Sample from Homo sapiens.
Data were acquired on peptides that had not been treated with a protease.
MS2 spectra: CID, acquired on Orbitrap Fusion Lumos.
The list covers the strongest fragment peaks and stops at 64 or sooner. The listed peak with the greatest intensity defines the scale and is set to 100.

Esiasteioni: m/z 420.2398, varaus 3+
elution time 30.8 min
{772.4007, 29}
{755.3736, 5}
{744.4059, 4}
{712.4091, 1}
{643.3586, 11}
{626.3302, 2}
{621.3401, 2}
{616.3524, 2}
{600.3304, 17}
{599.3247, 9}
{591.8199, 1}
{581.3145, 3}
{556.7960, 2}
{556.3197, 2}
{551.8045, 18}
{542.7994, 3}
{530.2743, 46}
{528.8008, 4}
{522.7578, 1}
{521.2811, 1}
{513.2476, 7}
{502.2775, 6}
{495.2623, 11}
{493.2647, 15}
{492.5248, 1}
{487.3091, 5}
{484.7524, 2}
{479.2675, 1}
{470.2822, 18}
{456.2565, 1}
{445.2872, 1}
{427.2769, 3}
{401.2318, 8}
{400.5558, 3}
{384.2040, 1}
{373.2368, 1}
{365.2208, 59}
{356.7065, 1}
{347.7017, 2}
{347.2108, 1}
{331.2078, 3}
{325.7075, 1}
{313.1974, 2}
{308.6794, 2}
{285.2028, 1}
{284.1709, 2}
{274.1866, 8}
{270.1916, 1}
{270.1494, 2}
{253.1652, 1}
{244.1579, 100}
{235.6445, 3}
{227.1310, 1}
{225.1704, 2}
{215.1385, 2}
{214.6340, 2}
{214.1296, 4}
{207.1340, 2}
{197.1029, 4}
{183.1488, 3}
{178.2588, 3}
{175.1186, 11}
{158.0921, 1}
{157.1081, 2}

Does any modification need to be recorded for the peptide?
No, none.

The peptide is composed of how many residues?
10 residues in total.

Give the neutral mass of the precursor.
Computed: 1257.698 Da. Method: (m/z − 1.00728) × 3.

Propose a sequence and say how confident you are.
RIMELEGRVR
Match confidence: 99%

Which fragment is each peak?
175.1186 (y1), 274.1866 (y2), 487.3091 (y4), 244.1579 (y4++), 616.3524 (y5), 308.6794 (y5++), 365.2208 (y6++), 495.2623 (y8++), 551.8045 (y9++), 270.1916 (b2), 401.2318 (b3), 530.2743 (b4), 643.3586 (b5), 772.4007 (b6), 493.2647 (b8++), 542.7994 (b9++), 157.1081 (y1-H2O), 158.0921 (y1-NH3), 207.1340 (y3-NH3++), 470.2822 (y4-NH3), 235.6445 (y4-NH3++), 599.3247 (y5-NH3), 712.4091 (y6-NH3), 356.7065 (y6-NH3++), 253.1652 (b2-NH3), 384.2040 (b3-NH3), 513.2476 (b4-NH3), 626.3302 (b5-NH3), 755.3736 (b6-NH3), 484.7524 (b8-NH3++), 373.2368 (a3), 502.2775 (a4), 744.4059 (a6), 214.1296 (internal GR), 313.1974 (internal GRV), 456.2565 (internal LEGR)

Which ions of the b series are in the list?
b2, b3, b4, b5, b6, b8 and b9.

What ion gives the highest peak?
The signal at m/z 244.1579 is annotated y4++: the last 4 residues (GRVR), charge 2+.